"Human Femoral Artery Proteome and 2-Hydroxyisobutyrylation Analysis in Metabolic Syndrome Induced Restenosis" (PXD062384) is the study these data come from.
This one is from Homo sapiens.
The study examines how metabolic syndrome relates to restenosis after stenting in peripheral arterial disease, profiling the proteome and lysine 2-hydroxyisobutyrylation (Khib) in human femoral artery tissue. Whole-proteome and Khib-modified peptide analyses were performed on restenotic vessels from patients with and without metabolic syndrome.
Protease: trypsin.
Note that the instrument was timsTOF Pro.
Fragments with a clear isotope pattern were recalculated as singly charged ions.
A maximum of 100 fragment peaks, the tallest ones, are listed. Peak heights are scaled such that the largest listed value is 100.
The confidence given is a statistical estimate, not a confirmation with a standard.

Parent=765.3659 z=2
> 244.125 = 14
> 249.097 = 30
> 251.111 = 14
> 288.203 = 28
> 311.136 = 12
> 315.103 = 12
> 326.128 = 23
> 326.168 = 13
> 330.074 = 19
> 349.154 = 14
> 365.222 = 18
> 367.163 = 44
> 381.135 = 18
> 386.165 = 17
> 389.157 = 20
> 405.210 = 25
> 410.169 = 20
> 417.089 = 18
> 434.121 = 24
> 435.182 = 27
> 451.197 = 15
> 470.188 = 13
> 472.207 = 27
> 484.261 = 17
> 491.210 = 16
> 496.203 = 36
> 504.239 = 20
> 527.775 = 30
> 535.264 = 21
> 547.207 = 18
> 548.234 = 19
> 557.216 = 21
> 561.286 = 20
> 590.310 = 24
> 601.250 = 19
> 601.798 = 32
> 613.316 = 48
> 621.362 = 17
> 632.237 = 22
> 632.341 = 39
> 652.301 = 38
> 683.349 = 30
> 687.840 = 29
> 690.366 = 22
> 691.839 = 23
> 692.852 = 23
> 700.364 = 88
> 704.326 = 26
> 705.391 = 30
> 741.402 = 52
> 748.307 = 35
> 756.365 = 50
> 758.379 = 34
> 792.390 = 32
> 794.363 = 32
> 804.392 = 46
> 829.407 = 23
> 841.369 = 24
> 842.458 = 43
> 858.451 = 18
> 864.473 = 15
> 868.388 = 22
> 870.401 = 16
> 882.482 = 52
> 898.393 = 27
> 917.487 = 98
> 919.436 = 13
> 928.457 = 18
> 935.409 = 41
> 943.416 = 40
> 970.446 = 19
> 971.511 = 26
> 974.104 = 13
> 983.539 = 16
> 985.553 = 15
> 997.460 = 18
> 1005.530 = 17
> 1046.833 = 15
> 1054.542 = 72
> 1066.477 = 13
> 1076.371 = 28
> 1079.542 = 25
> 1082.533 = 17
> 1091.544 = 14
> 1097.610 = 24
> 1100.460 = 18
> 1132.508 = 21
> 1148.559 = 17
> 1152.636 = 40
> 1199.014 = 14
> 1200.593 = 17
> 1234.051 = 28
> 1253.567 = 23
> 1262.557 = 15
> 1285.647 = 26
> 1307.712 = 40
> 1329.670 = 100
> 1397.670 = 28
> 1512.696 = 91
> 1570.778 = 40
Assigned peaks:
405.210	y4+
632.341	y6+ +NL
882.482	y8+ +HL
983.539	y9+ +T
1307.712	y12+ +PNL
434.121	b3+ +C(cys)PN
547.207	b4+ +L
898.393	b7+ +THL
244.125	y2-NH3+
864.473	y8-H2O+
417.089	b3-NH3+
870.401	a7+
756.365	parent-H2O++
Peptide candidates:
* C(cys)PNLTHLNLSGNK | tentative